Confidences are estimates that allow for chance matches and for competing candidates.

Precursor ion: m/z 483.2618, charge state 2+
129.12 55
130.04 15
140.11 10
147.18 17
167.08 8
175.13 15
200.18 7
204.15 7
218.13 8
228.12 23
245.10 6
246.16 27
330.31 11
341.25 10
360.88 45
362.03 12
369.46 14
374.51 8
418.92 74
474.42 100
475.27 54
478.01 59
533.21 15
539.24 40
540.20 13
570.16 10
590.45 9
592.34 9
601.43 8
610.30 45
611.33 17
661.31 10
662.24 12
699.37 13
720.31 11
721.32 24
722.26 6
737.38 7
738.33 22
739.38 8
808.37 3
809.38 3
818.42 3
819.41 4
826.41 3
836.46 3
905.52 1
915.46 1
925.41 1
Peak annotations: [(147.18, "y1 +K"), (204.15, "y2 +G"), (341.25, "y3 +H"), (539.24, "y5 +PT"), (610.30, "y6 +A"), (738.33, "y7 +Q"), (228.12, "b3 +AGV"), (592.34, "y6-H2O"), (720.31, "y7-H2O"), (721.32, "y7-NH3"), (360.88, "y7-H2O^2+"), (200.18, "a3"), (129.12, "b2 or y1-H2O"), (474.42, "prec-H2O^2+"), (540.20, "y5 isotope"), (611.33, "y6 isotope"), (722.26, "y7-NH3 isotope"), (739.38, "y7 isotope")]
Interpretation: AGVQAPTHGK (99%)
Formula: C41H68N14O13; Calculated mass: 964.5090 Da; Explained intensity: 52%; Backbone bonds with an ion: 6 of 9; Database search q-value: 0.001; Protein: Uncharacterized protein C11orf87 homolog (Q32M26); Protein positions: 117-126; Protein's organism: Mus musculus; Order not shown by the fragments: A1-V3, P6-T7

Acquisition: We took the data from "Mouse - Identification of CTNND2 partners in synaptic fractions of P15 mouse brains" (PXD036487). Origin (species): Mus musculus. Experimental condition: strain: Swiss; material: brain synaptic membrane fraction; time: postnatal day 15. The peptides result from digestion with trypsin. Instrument: Orbitrap Fusion; fragmentation: HCD. Low-resolution MS/MS; allow 0.5 m/z on fragment masses.